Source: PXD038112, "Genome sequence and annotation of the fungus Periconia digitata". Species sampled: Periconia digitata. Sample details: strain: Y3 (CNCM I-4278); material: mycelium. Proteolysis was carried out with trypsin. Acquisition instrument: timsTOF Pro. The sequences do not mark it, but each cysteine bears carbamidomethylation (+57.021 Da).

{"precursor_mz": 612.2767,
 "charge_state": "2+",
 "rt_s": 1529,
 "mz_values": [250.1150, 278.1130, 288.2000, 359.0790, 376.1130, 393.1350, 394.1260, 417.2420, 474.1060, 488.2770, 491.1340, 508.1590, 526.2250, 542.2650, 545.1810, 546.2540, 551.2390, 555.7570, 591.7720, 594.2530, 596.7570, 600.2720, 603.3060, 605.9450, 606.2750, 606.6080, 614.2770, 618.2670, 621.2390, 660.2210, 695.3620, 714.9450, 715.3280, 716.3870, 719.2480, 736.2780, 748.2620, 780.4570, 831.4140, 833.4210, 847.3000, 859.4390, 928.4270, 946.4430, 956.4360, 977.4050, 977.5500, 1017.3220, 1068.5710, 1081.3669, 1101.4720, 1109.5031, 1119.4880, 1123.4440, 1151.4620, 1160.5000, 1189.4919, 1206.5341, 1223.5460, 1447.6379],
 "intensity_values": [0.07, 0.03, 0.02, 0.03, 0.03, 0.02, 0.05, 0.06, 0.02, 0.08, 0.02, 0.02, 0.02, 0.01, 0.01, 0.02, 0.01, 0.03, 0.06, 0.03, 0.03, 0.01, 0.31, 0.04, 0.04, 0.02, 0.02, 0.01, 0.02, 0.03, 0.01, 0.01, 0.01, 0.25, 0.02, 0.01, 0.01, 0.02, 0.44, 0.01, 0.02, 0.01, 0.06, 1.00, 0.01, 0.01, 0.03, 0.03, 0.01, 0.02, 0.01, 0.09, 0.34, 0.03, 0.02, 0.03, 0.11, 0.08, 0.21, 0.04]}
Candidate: NYDDLDAELR
Certainty: confident, 99%
Modified residues: none
Elemental formula: C51H78N14O21
Theoretical neutral mass: 1222.5466 Da
Error: -6.3 ppm
Explained intensity: 67%
Backbone bonds with an ion: 8 of 9
Peak identities:
y2	288.2000
y3	417.2420
y4	488.2770
y5	603.3060
y6	716.3870
y7	831.4140
y8	946.4430
y9	1109.5031
b2	278.1130
b3	393.1350
b4	508.1590
b5	621.2390
b6	736.2780
y8-H2O	928.4270
y9-H2O 2+	546.2540
b3-NH3	376.1130
b4-NH3	491.1340
b6-NH3	719.2480
a2	250.1150
parent	1223.5460